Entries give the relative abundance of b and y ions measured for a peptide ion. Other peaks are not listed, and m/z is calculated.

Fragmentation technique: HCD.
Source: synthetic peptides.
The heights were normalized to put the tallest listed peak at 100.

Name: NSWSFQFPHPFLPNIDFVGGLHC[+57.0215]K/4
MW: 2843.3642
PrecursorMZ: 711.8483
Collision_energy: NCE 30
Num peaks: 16
147.113 11 y1
202.082 34 b2
307.143 11 y2
388.162 30 b3
444.202 26 y3
614.308 8 y5
671.329 100 y6
678.840 9 y12^2
770.398 51 y7
790.733 12 y20^3
857.443 26 y15^2
917.466 41 y8
974.499 27 y17^2
1032.493 36 y9
1229.112 11 y21^2
1356.673 15 y12

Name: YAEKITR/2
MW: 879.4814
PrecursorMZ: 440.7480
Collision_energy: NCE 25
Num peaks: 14
175.119 18 y1
235.108 59 b2
259.176 6 y4^2
276.167 14 y2
323.698 24 y5^2
359.216 75 y6^2
364.150 14 b3
389.251 39 y3
492.245 2 b4
517.346 53 y4
605.329 6 b5
646.388 100 y5
706.377 2 b6
717.425 39 y6

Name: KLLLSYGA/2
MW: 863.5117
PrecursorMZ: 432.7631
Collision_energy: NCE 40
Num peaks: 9
147.076 100 y2
242.186 8 b2
310.140 9 y3
355.270 17 b3
397.172 1 y4
468.354 9 b4
555.386 12 b5
718.450 1 b6
775.471 1 b7

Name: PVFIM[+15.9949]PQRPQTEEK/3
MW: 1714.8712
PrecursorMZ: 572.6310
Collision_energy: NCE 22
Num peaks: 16
147.113 2 y1
197.128 22 b2
276.155 5 y2
344.197 4 b3
457.281 2 b4
493.268 1 b8^2
506.246 1 y4
556.788 7 y9^2
604.316 2 b5
630.306 8 y10^2
686.848 14 y11^2
720.869 8 b12^2
760.382 100 y12^2
785.390 3 b13^2
809.917 15 y13^2
1112.569 1 y9

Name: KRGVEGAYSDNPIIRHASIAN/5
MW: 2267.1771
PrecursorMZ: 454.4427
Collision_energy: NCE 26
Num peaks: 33
133.061 93 y1
204.098 9 y2
285.672 5 b5^2
314.182 5 b6^2
349.701 24 b7^2
384.709 1 y7^2
425.542 2 b12^3
431.233 26 b8^2
441.251 3 y8^2
463.237 3 b13^3
474.749 15 b9^2
475.251 7 y5
497.793 2 y9^2
524.271 3 y14^3
532.262 74 b10^2
546.320 21 y10^2
552.965 5 b15^3
570.336 7 b5
589.283 69 b11^2
598.652 18 b16^3
603.341 6 y11^2
622.331 20 b17^3
627.357 4 b6
637.810 4 b12^2
651.341 100 b18^3
660.855 2 y12^2
689.036 4 b19^3
694.352 3 b13^2
698.394 14 b7
768.411 2 y7
828.944 2 b15^2
861.458 5 b8
1063.517 2 b10

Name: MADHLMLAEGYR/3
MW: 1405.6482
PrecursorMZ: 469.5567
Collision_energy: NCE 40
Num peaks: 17
175.119 75 y1
203.085 3 b2
228.089 2 b4^2
284.631 4 b5^2
318.112 2 b3
338.182 14 y2
395.204 100 y3
455.171 50 b4
524.246 68 y4
545.279 5 y9^2
568.255 76 b5
595.283 85 y5
699.295 28 b6
708.367 37 y6
812.379 7 b7
839.408 46 y7
952.492 23 y8

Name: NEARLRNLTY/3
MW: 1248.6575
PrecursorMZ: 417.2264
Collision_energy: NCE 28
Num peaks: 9
182.081 100 y1
244.093 4 b2
283.129 7 y2
370.712 3 b6^2
427.733 11 b7^2
484.275 20 b8^2
503.793 47 y8^2
534.799 46 b9^2
568.315 30 y9^2

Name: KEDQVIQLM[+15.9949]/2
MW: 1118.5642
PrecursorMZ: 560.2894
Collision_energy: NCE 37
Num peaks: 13
166.053 100 y1
251.119 1 b4^2
258.145 5 b2
279.137 48 y2
300.653 1 b5^2
373.172 5 b3
407.196 3 y3
501.230 10 b4
520.280 2 y4
600.299 32 b5
713.383 18 b6
841.441 9 b7
954.525 2 b8

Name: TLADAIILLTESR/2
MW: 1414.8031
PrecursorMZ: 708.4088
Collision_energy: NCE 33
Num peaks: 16
175.119 19 y1
215.139 57 b2
262.151 10 y2
286.176 13 b3
391.194 12 y3
401.203 15 b4
472.240 20 b5
492.241 29 y4
585.324 19 b6
605.325 54 y5
718.409 54 y6
831.493 100 y7
944.578 56 y8
1015.615 25 y9
1130.642 40 y10
1201.679 74 y11

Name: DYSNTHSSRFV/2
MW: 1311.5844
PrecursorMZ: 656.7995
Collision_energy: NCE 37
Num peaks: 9
279.098 47 b2
366.693 20 y6^2
508.288 31 y4
517.754 14 y9^2
595.320 100 y5
732.379 72 y6
833.426 44 y7
947.469 30 y8
1034.501 42 y9

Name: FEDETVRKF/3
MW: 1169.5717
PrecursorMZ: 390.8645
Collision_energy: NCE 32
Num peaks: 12
166.086 84 y1
277.118 14 b2
294.181 21 y2
325.703 11 y5^2
390.224 15 y6^2
447.738 17 y7^2
450.282 51 y3
503.254 28 b8^2
549.351 62 y4
650.398 100 y5
779.441 44 y6
894.468 20 y7

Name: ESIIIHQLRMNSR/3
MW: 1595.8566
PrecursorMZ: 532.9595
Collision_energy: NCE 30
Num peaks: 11
175.119 11 y1
217.082 11 b2
330.166 8 b3
443.250 2 b4
452.743 9 y7^2
521.272 85 y8^2
577.814 100 y9^2
634.356 85 y10^2
690.898 26 y11^2
734.414 14 y12^2
821.452 3 b7